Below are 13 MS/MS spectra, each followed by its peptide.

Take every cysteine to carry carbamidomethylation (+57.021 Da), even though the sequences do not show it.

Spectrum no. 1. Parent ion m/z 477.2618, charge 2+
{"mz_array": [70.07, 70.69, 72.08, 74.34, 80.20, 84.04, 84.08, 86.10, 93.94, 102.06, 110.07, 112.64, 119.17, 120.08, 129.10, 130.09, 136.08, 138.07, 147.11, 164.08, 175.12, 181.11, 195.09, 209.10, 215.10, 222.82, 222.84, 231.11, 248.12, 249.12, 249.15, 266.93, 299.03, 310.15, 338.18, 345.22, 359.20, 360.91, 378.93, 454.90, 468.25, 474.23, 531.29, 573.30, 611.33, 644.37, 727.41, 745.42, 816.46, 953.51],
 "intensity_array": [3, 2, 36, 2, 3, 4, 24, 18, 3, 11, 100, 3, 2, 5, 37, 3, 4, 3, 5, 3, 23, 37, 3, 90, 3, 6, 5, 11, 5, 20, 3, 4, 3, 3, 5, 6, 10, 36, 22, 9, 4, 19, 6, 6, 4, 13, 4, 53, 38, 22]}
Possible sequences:
1) HATIGEAVR (secure)
Modifications: none | Monoisotopic mass: 952.5090 Da | Order not fixed by the main ion series: G5-E6, A7-V8
Assignments:
72.08	imm. V
84.04	imm. E-H2O
86.10	imm. L/I
102.06	imm. E
110.07	imm. H
175.12	y1
181.11	a2
209.10	b2
310.15	b3
345.22	y3
468.25	parent-H2O++
531.29	y5
644.37	y6
727.41	y7-H2O
745.42	y7
816.46	y8
953.51	parent

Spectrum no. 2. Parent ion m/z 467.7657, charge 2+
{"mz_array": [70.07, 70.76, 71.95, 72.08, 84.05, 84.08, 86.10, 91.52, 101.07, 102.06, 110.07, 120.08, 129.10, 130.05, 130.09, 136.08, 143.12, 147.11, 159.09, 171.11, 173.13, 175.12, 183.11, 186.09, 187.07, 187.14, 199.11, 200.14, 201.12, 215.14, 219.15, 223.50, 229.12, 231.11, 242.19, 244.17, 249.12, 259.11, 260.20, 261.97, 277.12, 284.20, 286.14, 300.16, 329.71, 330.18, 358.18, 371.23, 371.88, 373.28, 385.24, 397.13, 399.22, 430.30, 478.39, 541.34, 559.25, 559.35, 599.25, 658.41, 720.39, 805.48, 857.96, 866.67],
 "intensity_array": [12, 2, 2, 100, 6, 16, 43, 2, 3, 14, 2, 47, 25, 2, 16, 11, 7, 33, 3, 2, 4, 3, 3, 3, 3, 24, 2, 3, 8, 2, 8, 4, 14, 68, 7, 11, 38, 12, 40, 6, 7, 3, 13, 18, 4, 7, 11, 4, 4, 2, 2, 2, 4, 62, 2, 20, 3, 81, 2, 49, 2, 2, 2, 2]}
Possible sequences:
1) EFVEGLLK (secure)
Modifications: none | Monoisotopic mass: 933.5171 Da | Order not fixed by the main ion series: none
Assignments:
72.08	imm. V
84.05	imm. E-H2O
84.08	imm. K-NH3
86.10	imm. L/I
102.06	a1
120.08	imm. F
129.10	y1-H2O
130.09	y1-NH3
143.12	int. GL-CO
147.11	y1
171.11	int. GL
187.07	int. EG
201.12	int. VE-CO
229.12	int. VE
242.19	y2-H2O
249.12	a2
259.11	b2-H2O
260.20	y2
277.12	b2
284.20	int. GLL
286.14	int. VEG
300.16	int. EGL
329.71	y6++
358.18	b3-H2O
373.28	y3
399.22	int. VEGL
430.30	y4
541.34	y5-H2O
559.35	y5
658.41	y6
805.48	y7

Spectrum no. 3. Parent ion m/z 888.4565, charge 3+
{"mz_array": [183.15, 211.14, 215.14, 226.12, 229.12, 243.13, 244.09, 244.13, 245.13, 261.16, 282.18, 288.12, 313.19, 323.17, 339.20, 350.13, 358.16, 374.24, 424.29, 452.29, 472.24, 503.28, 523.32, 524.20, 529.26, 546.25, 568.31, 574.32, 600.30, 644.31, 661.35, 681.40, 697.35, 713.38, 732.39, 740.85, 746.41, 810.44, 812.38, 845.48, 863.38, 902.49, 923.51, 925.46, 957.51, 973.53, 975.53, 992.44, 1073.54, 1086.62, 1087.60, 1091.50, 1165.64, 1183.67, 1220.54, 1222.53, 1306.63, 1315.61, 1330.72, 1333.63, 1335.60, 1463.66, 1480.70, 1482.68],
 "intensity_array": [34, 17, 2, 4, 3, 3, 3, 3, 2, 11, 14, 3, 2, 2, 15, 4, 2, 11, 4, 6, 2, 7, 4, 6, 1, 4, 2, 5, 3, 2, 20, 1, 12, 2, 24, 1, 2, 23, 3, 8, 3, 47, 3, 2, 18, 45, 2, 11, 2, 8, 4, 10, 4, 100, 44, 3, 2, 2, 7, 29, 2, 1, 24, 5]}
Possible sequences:
1) SSSFDPNKEVELFPIAGLASAELNK (secure)
Modifications: none | Monoisotopic mass: 2662.3490 Da | Order not fixed by the main ion series: S1-D5, P6-K8, N24-K25
Assignments:
183.15	int. PI-CO
211.14	int. PI
215.14	int. EL-CO
229.12	int. EV
243.13	int. EL
244.09	b3-H2O
244.13	y2-NH3
245.13	int. FP
261.16	y2
282.18	int. PIA
288.12	int. SAE
313.19	int. AGLA
339.20	int. PIAG
350.13	int. SFD
358.16	int. EVE
374.24	y3
452.29	int. PIAGL
503.28	y4
523.32	int. PIAGLA
524.20	b5
546.25	b10++
568.31	int. PNKEV
574.32	y5
661.35	y6
697.35	int. PNKEVE
732.39	y7
740.85	b13++
845.48	y8
863.38	b8
902.49	y9
973.53	y10
992.44	b9
1086.62	y11
1091.50	b10
1183.67	y12
1220.54	b11
1315.61	b12-H2O
1330.72	y13
1333.63	b12
1463.66	b13-NH3
1480.70	b13

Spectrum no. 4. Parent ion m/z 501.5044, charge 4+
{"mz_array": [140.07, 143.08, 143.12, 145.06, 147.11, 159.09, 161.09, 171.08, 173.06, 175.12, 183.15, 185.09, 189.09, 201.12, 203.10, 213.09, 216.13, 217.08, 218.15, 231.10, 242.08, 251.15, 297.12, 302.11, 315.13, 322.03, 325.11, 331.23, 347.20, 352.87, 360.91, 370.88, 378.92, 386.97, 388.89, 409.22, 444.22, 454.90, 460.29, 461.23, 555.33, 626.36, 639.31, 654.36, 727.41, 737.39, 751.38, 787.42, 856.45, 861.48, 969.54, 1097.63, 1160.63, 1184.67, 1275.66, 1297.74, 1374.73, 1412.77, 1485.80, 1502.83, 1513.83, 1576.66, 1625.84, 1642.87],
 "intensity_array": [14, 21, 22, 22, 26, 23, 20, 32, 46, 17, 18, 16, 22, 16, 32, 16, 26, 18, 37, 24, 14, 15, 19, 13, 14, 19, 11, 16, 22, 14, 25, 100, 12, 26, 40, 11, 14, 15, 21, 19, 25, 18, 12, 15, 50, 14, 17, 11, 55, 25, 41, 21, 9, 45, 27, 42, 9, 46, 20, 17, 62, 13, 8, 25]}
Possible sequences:
1) GDSTETDLSKIETASHIAK (secure)
Modifications: none | Monoisotopic mass: 2001.9855 Da | Taxon: Verticillium dahliae | Order not fixed by the main ion series: G1-D2, S3-T4, S15-H16
Assignments:
145.06	a2
147.11	y1
161.09	int. ST-CO
171.08	int. ST-H2O
173.06	b2
189.09	int. ST
201.12	y2-NH3
203.10	int. TE-CO
213.09	int. TE-H2O
216.13	int. SK
217.08	int. TD
218.15	y2
231.10	int. TE
242.08	b3-H2O
251.15	int. HI
331.23	y3
409.22	int. ASHI
555.33	y5
626.36	y6
727.41	y7
856.45	y8
969.54	y9
1097.63	y10
1184.67	y11
1297.74	y12
1412.77	y13
1513.83	y14
1625.84	y15-NH3
1642.87	y15

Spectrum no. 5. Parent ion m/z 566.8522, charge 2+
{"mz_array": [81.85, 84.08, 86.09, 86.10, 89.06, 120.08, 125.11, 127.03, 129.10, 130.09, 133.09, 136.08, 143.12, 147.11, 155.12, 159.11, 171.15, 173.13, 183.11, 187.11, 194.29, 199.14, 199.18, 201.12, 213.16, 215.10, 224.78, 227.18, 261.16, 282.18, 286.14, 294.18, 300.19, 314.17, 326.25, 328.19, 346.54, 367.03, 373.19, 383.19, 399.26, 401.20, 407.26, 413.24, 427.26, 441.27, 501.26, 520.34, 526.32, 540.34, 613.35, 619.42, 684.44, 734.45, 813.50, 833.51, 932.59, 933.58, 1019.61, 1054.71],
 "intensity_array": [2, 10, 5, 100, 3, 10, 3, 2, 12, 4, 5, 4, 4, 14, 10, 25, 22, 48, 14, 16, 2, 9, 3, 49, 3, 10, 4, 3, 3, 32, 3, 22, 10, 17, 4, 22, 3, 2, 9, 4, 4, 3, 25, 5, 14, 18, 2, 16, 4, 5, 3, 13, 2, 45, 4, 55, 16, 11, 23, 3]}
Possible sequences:
1) LSVVDVLLFK (secure)
Modifications: none | Monoisotopic mass: 1131.6903 Da | Taxon: Verticillium dahliae | Order not fixed by the main ion series: none
Assignments:
84.08	imm. K-NH3
86.10	imm. L/I
120.08	imm. F
129.10	y1-H2O
130.09	y1-NH3
147.11	y1
159.11	int. SV-CO
171.15	int. VV-CO
173.13	a2
183.11	b2-H2O
187.11	int. SV
199.14	int. VV
199.18	int. LL-CO
201.12	b2
213.16	int. VL
215.10	int. VD
227.18	int. LL
261.16	int. LF
282.18	b3-H2O
294.18	y2
300.19	b3
314.17	int. VVD
326.25	int. VLL
328.19	int. DVL
399.26	b4
401.20	int. SVVD
407.26	y3
413.24	int. VVDV
427.26	int. VDVL
441.27	int. DVLL
520.34	y4
613.35	b6
619.42	y5
734.45	y6
833.51	y7
932.59	y8
1019.61	y9

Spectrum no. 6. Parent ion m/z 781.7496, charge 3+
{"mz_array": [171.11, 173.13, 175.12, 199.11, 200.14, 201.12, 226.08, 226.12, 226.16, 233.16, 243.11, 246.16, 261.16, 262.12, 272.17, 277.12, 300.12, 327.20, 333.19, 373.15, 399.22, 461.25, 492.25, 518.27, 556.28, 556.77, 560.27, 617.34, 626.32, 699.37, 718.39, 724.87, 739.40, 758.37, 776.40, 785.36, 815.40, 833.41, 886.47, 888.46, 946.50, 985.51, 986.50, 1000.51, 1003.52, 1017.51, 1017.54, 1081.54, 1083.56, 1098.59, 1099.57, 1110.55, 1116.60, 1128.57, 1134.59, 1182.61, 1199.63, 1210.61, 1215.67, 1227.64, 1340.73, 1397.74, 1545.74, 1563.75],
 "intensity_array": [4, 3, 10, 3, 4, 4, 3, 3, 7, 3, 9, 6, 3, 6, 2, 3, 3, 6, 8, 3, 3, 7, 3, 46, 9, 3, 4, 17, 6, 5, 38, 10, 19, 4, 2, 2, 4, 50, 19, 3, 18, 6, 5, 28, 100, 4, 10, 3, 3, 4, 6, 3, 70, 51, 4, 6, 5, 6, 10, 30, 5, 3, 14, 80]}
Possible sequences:
1) KPTPSDLFNQVLGLDTVGQSAR (secure)
Modifications: none | Monoisotopic mass: 2342.2230 Da | Order not fixed by the main ion series: K1-P2, P4-D6
Assignments:
171.11	int. LG
173.13	int. TV-CO
175.12	y1
199.11	int. PT
201.12	int. TV
226.16	b2
233.16	int. LF-CO
243.11	int. NQ
246.16	y2
261.16	int. LF
262.12	int. FN
300.12	int. PSD
327.20	b3
333.19	y3
399.22	int. LGLD
461.25	y4
492.25	b9-NH3++
518.27	y5
556.28	b10-NH3++
560.27	int. PSDLF
617.34	y6
626.32	b6
718.39	y7
739.40	b7
815.40	y8-H2O
833.41	y8
886.47	b8
946.50	y9
985.51	y10-H2O
986.50	y10-NH3
1000.51	b9
1003.52	y10
1098.59	y11-H2O
1116.60	y11
1128.57	b10
1210.61	b11-NH3
1215.67	y12
1227.64	b11
1340.73	b12
1397.74	b13

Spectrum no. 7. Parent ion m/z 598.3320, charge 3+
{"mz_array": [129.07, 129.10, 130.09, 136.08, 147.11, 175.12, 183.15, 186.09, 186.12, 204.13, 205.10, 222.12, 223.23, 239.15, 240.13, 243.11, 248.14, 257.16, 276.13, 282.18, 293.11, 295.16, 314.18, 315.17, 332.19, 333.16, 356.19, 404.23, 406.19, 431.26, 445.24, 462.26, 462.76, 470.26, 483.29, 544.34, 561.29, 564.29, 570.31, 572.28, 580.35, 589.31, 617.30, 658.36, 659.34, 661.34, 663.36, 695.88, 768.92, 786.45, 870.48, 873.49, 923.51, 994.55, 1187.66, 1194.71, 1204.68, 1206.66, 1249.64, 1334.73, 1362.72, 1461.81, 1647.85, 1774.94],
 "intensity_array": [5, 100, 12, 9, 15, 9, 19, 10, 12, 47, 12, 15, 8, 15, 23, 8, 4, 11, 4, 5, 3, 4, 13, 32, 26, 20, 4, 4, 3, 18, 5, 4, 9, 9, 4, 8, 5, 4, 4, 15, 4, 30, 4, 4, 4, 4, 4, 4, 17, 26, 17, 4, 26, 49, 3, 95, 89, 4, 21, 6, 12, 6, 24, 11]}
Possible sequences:
1) KQFGQPIAHNQLVQGK (secure)
Modifications: none | Monoisotopic mass: 1791.9744 Da | Order not fixed by the main ion series: K1-Q2, G4-Q5, P6-I7
Assignments:
129.10	y1-H2O
130.09	y1-NH3
147.11	y1
186.09	int. GQ
186.12	y2-H2O
204.13	y2
205.10	int. FG
222.12	b4-H2O++
239.15	b2-H2O
240.13	b2-NH3
243.11	int. NQ
248.14	int. QF-CO
257.16	b2
276.13	int. QF
282.18	int. PIA
295.16	b5++
314.18	y3-H2O
315.17	y3-NH3
332.19	y3
333.16	int. QFG
356.19	int. NQL
404.23	b3
431.26	y4
462.26	y8++
544.34	y5
561.29	b10++
572.28	b5-NH3
589.31	b5
658.36	y12-NH3++
661.34	int. PIAHNQ
768.92	y14++
786.45	y7
870.48	b8
923.51	y8
994.55	y9
1187.66	y11-NH3
1204.68	y11
1249.64	b11
1334.73	a12
1362.72	b12
1461.81	b13
1647.85	y15-NH3

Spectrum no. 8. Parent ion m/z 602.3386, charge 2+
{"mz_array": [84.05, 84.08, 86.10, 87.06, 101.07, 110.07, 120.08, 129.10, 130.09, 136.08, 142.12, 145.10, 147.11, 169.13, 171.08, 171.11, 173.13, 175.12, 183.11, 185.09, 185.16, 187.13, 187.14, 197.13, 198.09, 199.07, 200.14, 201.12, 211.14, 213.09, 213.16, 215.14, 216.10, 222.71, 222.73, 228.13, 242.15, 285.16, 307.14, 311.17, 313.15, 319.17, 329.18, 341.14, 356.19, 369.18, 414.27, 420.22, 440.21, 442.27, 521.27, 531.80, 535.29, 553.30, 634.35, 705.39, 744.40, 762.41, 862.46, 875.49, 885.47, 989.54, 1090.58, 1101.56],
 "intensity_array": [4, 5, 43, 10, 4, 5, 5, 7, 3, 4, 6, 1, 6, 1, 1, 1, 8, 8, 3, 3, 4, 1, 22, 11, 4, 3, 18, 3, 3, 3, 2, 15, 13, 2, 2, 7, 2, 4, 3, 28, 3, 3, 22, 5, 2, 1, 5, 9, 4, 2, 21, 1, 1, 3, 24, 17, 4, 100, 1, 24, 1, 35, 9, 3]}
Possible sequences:
1) ITNLGALTTGSR (secure)
Modifications: none | Monoisotopic mass: 1202.6619 Da | Taxon: Verticillium dahliae | Order not fixed by the main ion series: G10-S11
Assignments:
86.10	imm. L/I
87.06	imm. N
171.11	int. LG
175.12	y1
187.14	a2
197.13	b2-H2O
198.09	int. TN-H2O
200.14	int. NL-CO
215.14	b2
216.10	int. TN
228.13	int. NL
242.15	int. LGA
285.16	int. NLG
311.17	b3-H2O
319.17	y3
329.18	b3
356.19	int. NLGA
414.27	a4
420.22	y4
442.27	b4
521.27	y5
553.30	b6-NH3
634.35	y6
705.39	y7
744.40	y8-H2O
762.41	y8
875.49	y9
989.54	y10
1090.58	y11

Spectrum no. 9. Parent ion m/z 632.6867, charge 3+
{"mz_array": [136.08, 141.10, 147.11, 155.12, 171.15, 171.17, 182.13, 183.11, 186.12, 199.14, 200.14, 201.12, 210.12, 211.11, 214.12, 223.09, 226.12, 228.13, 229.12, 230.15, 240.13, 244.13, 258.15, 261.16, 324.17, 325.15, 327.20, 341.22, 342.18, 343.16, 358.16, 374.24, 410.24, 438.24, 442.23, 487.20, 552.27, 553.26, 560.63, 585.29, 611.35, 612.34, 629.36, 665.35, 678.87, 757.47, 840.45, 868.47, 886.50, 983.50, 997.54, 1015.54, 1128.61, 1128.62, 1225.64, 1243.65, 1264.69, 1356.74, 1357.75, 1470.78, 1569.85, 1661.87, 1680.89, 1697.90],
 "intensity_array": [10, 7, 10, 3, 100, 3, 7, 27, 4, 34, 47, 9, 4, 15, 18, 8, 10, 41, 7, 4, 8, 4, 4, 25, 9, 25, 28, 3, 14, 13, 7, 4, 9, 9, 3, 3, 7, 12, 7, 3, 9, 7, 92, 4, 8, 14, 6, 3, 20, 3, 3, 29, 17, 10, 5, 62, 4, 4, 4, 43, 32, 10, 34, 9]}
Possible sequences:
1) VVQVNIDLEEKPGTINK (secure)
Modifications: none | Monoisotopic mass: 1895.0364 Da | Taxon: Verticillium dahliae | Order not fixed by the main ion series: P12-T14
Assignments:
147.11	y1
171.15	a2
186.12	int. VN-CO
199.14	b2
200.14	int. VQ-CO
201.12	int. ID-CO
214.12	int. VN
228.13	int. VQ
229.12	int. ID
244.13	y2-NH3
258.15	y5-NH3++
261.16	y2
327.20	b3
342.18	int. QVN
343.16	int. NID
358.16	int. DLE
374.24	y3
442.23	int. VNID
487.20	int. DLEE
611.35	y6-H2O
612.34	y6-NH3
629.36	y6
678.87	y12++
757.47	y7
840.45	y15-H2O++
886.50	y8
997.54	y9-H2O
1015.54	y9
1128.62	y10
1225.64	y11-H2O
1243.65	y11
1356.74	y12
1357.75	y12 isotope
1470.78	y13
1569.85	y14
1680.89	y15-NH3
1697.90	y15

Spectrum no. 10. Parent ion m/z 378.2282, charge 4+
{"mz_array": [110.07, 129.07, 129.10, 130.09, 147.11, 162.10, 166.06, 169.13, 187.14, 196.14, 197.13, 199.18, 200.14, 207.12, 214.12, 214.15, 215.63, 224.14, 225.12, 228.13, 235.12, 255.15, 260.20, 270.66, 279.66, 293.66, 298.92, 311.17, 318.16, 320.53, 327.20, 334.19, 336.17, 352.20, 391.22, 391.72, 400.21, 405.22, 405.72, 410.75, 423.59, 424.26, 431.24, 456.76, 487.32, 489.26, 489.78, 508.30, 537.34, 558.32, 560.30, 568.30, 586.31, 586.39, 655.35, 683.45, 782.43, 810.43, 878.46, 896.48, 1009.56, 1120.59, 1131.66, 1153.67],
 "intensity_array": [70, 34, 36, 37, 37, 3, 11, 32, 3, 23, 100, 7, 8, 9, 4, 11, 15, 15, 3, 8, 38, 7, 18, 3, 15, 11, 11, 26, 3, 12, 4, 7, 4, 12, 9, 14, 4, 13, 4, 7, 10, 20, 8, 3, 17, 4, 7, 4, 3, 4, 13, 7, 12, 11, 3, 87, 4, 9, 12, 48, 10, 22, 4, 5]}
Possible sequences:
1) QIPHTLHPVNLLK (secure)
Modifications: none | Monoisotopic mass: 1508.8827 Da | Taxon: Verticillium dahliae | Order not fixed by the main ion series: Q1-I2, P3-L6
Assignments:
110.07	imm. H
129.10	y1-H2O
130.09	y1-NH3
147.11	y1
187.14	y3++
214.15	a2
224.14	b2-H2O
225.12	b2-NH3
260.20	y2
311.17	int. PVN
318.16	int. PHT-H2O
327.20	int. VNL
334.19	int. HPV
336.17	int. PHT
352.20	int. HTL
405.22	b7-H2O++
405.72	b7-NH3++
410.75	y7++
423.59	y11+++
424.26	int. PVNL
487.32	y4
489.26	int. HTLH
537.34	int. PVNLL
560.30	b10-H2O++
586.31	int. PHTLH
586.39	y5
683.45	y6
810.43	b7-NH3
1120.59	b10-NH3
1153.67	y10-H2O

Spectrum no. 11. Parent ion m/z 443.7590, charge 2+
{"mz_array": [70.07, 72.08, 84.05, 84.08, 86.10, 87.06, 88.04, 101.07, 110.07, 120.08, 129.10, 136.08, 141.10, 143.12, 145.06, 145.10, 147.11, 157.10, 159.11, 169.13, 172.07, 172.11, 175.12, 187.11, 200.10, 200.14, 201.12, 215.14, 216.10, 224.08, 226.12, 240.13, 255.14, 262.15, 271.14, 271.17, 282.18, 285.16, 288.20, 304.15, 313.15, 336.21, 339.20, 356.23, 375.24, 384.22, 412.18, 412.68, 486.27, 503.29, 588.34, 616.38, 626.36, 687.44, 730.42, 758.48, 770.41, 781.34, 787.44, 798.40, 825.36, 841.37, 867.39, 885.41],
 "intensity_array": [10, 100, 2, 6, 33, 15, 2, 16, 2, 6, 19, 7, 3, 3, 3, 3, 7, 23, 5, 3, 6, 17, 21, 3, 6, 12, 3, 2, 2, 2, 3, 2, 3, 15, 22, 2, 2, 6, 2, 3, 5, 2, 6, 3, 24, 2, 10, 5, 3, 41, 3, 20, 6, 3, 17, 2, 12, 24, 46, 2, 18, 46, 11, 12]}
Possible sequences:
1) VGNLQLSR (secure)
Modifications: none | Monoisotopic mass: 885.5032 Da | Order not fixed by the main ion series: none
Assignments:
72.08	imm. V
84.05	imm. Q-NH3
86.10	imm. L/I
87.06	imm. N
101.07	imm. Q
129.10	a2
157.10	b2
172.07	int. GN
175.12	y1
201.12	int. LS
262.15	y2
271.14	b3
285.16	int. GNL
356.23	a4
375.24	y3
384.22	b4
486.27	y4-NH3
503.29	y4
616.38	y5
730.42	y6
770.41	y7-NH3
787.44	y7

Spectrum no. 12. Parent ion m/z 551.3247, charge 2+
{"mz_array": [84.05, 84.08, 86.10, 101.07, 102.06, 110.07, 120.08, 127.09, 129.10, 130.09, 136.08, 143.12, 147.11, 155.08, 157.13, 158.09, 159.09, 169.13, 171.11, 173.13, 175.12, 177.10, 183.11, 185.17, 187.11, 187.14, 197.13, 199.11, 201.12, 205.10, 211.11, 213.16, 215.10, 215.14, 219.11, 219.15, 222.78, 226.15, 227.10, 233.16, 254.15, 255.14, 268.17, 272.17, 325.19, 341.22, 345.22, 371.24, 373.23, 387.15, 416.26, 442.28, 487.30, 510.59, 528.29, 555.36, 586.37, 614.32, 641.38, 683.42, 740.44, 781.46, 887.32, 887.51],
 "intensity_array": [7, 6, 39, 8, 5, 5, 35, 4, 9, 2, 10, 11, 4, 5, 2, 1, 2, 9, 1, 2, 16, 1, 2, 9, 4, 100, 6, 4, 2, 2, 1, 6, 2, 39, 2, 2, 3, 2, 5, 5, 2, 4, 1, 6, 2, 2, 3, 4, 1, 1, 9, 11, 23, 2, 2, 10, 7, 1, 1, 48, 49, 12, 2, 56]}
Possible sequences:
1) TLFGPVAAAVR (secure)
Modifications: none | Monoisotopic mass: 1100.6342 Da | Taxon: Verticillium dahliae | Order not fixed by the main ion series: T1-L2, A9-V10
Assignments:
86.10	imm. L/I
120.08	imm. F
127.09	int. GP-CO
143.12	int. VA-CO
155.08	int. GP
158.09	y1-NH3
171.11	int. VA
175.12	y1
177.10	int. FG-CO
187.14	a2
197.13	b2-H2O
205.10	int. FG
215.14	b2
254.15	int. GPV
268.17	int. PVA
325.19	int. GPVA
345.22	y3
416.26	y4
487.30	y5
586.37	y6
683.42	y7
740.44	y8
887.51	y9

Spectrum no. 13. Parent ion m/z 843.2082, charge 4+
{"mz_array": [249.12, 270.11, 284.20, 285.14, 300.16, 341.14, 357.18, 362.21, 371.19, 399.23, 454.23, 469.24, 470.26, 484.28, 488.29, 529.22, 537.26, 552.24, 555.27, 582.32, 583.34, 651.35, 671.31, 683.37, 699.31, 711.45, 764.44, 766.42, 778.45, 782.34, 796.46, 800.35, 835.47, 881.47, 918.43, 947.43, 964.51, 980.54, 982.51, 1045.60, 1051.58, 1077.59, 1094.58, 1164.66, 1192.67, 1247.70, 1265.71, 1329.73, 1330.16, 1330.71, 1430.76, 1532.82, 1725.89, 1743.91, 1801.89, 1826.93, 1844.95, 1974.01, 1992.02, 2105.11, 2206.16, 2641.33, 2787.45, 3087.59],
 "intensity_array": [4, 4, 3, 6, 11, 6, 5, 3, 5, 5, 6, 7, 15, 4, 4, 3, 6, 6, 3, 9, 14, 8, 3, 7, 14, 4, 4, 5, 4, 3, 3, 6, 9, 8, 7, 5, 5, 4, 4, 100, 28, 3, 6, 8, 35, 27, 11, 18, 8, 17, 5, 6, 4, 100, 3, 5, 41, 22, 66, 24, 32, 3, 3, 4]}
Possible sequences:
1) VAIDALKPGDAITIFTPDTTHFPIALYAIER (secure)
Modifications: none | Monoisotopic mass: 3368.8020 Da | Taxon: Verticillium dahliae | Order not fixed by the main ion series: V1-I3, P8-D10, P17-D18, P23-I24, A28-R31
Assignments:
249.12	int. FT
270.11	int. PGD
284.20	b3
285.14	int. HF
300.16	int. AID
341.14	int. PGDA
357.18	int. GDAI
362.21	int. TIF
371.19	int. AIDA
399.23	b4
454.23	int. PGDAI
470.26	b5
488.29	y4
552.24	int. PDTTH
583.34	b6
651.35	y5
699.31	int. PDTTHF
711.45	b7
764.44	y6
766.42	y13++
835.47	y7
980.54	b10
1045.60	y9
1051.58	b11
1094.58	y19-H2O++
1164.66	b12
1192.67	y10
1247.70	b13-H2O
1265.71	b13
1329.73	y11
1430.76	y12
1725.89	y15-H2O
1743.91	y15
1826.93	y16-H2O
1844.95	y16
1974.01	y17-H2O
1992.02	y17
2105.11	y18
2206.16	y19
2641.33	y24-H2O
2787.45	y25

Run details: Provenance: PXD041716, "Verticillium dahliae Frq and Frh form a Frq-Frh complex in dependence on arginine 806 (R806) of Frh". This one is from Verticillium dahliae JR2. The protease here was trypsin. MS instrument: Q Exactive HF. Fragment m/z values are singly charged equivalents where a charge could be assigned, and as recorded otherwise.